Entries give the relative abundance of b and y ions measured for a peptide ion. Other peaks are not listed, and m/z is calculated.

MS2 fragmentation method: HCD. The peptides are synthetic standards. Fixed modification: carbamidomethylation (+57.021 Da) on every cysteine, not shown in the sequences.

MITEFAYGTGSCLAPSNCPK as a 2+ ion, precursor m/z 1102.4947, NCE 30
702.324/100 = y6
1348.598/24 = y13
773.361/23 = y7
1190.529/14 = y11
1511.662/10 = y14
245.132/9 = b2
404.196/9 = y3
244.166/9 = y2
475.222/7 = b4
346.180/7 = b3
693.328/6 = b6
605.271/6 = y5
1291.577/6 = y12
886.445/6 = y8
1046.476/6 = y9
518.239/6 = y4
1582.699/5 = y15
1133.508/4 = y10
622.291/4 = b5
756.334/3 = y14^2
147.113/1 = y1
856.391/1 = b7

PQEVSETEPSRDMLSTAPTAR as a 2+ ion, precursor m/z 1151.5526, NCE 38
355.161/100 = b3
226.119/83 = b2
175.119/69 = y1
947.498/54 = y9
701.859/52 = y13^2
454.230/48 = b4
816.904/38 = y15^2
444.257/32 = y4
1355.607/15 = b12
515.294/13 = y5
974.476/12 = y18^2
703.373/11 = y7
246.156/10 = y2
1062.525/10 = y10
670.304/10 = b6

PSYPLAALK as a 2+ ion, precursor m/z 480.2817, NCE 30
612.408/100 = y6
862.503/62 = y8
185.092/56 = b2
775.471/43 = y7
147.113/17 = y1
348.155/13 = b3
402.271/12 = y4
331.234/11 = y3
260.197/9 = y2
306.708/7 = y6^2
700.366/7 = b7
388.239/6 = y7^2
515.355/6 = y5
558.292/2 = b5
813.451/1 = b8
445.208/1 = b4

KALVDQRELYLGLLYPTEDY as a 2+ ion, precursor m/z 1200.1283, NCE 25
624.251/100 = y5
787.314/41 = y6
888.506/32 = b15^2
1109.591/29 = b19^2
806.975/17 = b14^2
527.319/16 = b5
1052.078/15 = b18^2
1329.753/8 = b11
1070.504/8 = y9
1216.668/7 = b10
900.399/7 = y7
1053.605/6 = b9
750.433/6 = b13^2
987.557/6 = b17^2
1183.588/5 = y10
937.033/4 = b16^2
412.292/3 = b4
1346.651/2 = y11
1013.483/2 = y8
1499.858/2 = b13
811.478/1 = b7
940.521/1 = b8
693.891/1 = b12^2
426.151/1 = y3
313.223/1 = b3
1386.774/1 = b12
655.377/1 = b6
1136.081/1 = y19^2
1612.942/1 = b14
1100.562/1 = y18^2
182.081/1 = y1
200.139/1 = b2

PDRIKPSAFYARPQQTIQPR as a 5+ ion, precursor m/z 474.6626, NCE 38
400.230/100 = y3
272.172/91 = y2
175.119/72 = y1
513.314/35 = y4
610.367/33 = b5
433.248/28 = b8^2
543.295/27 = b14^3
506.782/25 = b9^2
369.188/17 = b3
814.439/17 = b14^2
588.314/13 = b10^2
354.214/12 = b6^2
614.362/12 = y5
305.687/12 = b5^2
397.730/10 = b7^2
482.272/10 = b4
468.258/10 = b12^3
865.489/8 = b8
679.370/8 = y11^2
585.981/8 = b15^3
597.839/8 = y10^2
878.468/7 = b15^2
701.883/6 = b12^2
484.270/6 = y8^2
213.087/6 = b2
453.249/6 = y11^3
750.410/5 = b13^2
136.589/4 = y2^2
500.609/4 = b13^3
794.452/2 = b7
623.833/2 = b11^2
1012.557/2 = b9
928.992/2 = b16^2
435.743/1 = y7^2
967.532/1 = y8
338.191/1 = b9^3
257.161/1 = y4^2
562.320/1 = y9^2

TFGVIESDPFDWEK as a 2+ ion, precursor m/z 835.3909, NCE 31
821.383/100 = y6
306.145/89 = b3
249.123/48 = b2
1265.568/45 = y10
1152.484/32 = y9
1023.442/26 = y8
462.235/24 = y3
405.213/21 = b4
1421.658/19 = y12
577.262/13 = y4
936.410/10 = y7
276.155/4 = y2
147.113/4 = y1
1364.637/4 = y11
724.330/4 = y5
518.297/2 = b5
633.288/1 = y10^2

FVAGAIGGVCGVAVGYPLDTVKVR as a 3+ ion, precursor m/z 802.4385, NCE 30
927.562/100 = y8
1147.647/92 = y10
247.144/69 = b2
1317.753/37 = y12
446.240/36 = b5
464.285/32 = y8^2
1246.715/29 = y11
923.996/27 = y18^2
175.119/25 = y1
1090.625/24 = y9
1080.086/23 = y22^2
602.398/22 = y5
895.485/21 = y17^2
817.440/20 = y15^2
318.181/16 = b3
375.203/14 = b4
980.538/13 = y19^2
717.425/11 = y6
1159.593/10 = b13
402.282/10 = y3
559.324/9 = b6
673.367/7 = b8

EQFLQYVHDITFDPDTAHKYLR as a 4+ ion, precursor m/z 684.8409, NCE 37
550.796/100 = y9^2
1100.585/43 = y9
175.119/42 = y1
716.420/33 = y5
444.756/32 = y7^2
358.714/28 = y5^2
579.361/27 = y4
258.108/23 = b2
888.505/22 = y7
451.266/21 = y3
787.457/18 = y6
288.203/13 = y2
1003.532/12 = y8
610.304/11 = y15^3
502.270/8 = y8^2
1362.680/8 = y11
846.423/8 = y14^2
732.367/7 = y12^2